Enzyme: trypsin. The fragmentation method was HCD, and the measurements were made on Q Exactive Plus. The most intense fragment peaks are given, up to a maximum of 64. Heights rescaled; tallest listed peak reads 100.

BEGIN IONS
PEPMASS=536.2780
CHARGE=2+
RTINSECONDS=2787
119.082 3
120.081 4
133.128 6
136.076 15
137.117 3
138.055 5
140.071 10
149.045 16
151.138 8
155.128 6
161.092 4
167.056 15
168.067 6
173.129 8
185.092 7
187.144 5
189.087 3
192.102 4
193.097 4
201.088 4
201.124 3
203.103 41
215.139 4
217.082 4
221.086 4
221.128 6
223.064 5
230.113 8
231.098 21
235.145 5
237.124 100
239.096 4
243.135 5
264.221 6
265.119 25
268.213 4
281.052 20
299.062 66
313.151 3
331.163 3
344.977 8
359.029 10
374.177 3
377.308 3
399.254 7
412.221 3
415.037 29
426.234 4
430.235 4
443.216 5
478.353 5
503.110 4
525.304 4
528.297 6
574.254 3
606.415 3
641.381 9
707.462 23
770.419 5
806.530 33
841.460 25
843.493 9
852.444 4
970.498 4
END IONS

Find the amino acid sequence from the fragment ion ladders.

The precursor sits at m/z 536.2780 with charge 2+, so the neutral mass is 1070.541 Da.

y ions: C-terminus first, starting mass water plus a proton (19.018):
y1 155.128: +136.110 = K(+8.01)
y2 268.213: +113.085 = L/I
y3 399.254: +131.041 = M
y4 528.297: +129.043 = E
y5 641.381: +113.084 = L/I
y6 770.419: +129.038 = E
y7 841.460: +71.041 = A
y8 970.498: +129.038 = E
MH+ exceeds the last y ion by 101.05, corresponding to T

The peptide TEAELEMLK(+8.01) is the match, with a theoretical mass of 1070.541 Da. The steps do not tell L from I, so the letters chosen there are not shown by the ladders.

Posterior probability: 0.99
Labelled peaks: y1 (155.128), y2 (268.213), y3 (399.254), y4 (528.297), y5 (641.381), y6 (770.419), y7 (841.460), y8 (970.498), b2 (231.098), y1-H2O (137.117), a2 (203.103)